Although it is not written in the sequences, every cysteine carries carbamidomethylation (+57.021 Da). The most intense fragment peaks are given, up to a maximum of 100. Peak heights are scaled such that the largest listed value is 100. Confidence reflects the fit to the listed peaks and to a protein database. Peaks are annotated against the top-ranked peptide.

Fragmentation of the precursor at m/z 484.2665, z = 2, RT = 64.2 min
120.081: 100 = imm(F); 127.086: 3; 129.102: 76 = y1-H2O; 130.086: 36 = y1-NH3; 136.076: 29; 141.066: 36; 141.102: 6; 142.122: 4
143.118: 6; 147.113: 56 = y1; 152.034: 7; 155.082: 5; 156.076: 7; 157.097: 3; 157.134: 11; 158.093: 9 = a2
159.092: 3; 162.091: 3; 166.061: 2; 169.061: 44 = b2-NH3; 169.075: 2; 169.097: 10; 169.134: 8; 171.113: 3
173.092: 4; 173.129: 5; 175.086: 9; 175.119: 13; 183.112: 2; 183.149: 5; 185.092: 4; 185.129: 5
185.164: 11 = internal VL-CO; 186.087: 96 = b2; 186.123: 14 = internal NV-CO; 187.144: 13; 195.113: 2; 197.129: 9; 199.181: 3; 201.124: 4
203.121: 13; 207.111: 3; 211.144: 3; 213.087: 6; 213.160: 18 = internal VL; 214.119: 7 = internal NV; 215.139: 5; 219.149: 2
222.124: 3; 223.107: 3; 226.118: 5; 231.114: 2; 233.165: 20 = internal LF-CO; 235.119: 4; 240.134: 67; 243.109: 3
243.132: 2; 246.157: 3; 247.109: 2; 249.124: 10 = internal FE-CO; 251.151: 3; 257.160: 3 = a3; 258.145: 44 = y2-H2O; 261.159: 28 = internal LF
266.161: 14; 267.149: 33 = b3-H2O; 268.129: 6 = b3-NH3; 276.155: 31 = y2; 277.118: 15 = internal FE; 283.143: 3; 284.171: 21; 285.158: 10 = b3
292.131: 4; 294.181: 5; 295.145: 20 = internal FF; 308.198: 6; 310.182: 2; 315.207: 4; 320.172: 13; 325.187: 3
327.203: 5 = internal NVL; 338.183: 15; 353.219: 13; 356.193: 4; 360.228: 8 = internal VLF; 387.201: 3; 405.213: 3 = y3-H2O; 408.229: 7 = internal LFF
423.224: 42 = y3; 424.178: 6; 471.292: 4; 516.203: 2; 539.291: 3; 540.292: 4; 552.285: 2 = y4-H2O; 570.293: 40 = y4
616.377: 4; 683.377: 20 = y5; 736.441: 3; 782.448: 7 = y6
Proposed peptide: ANVLFFEK (99%)
Modifications: none
Monoisotopic mass: 966.5175 Da
Precursor error: +1.0 ppm
Matched intensity: 63%
Protein match: site-specific DNA-methyltransferase (adenine-specific) (hsdM-2, Q73J30)
Position in protein: 353-360
Protein's organism: Treponema denticola
Neutral mass: 966.518 Da
Order not shown by the fragments: A1-N2

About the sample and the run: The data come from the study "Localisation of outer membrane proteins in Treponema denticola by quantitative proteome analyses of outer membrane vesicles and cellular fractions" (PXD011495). The sample analysed here came from Treponema denticola ATCC 35405. Recorded for this sample: strain: ATCC 35405. Enzyme used for proteolysis: trypsin. The mass spectrometer was Q Exactive.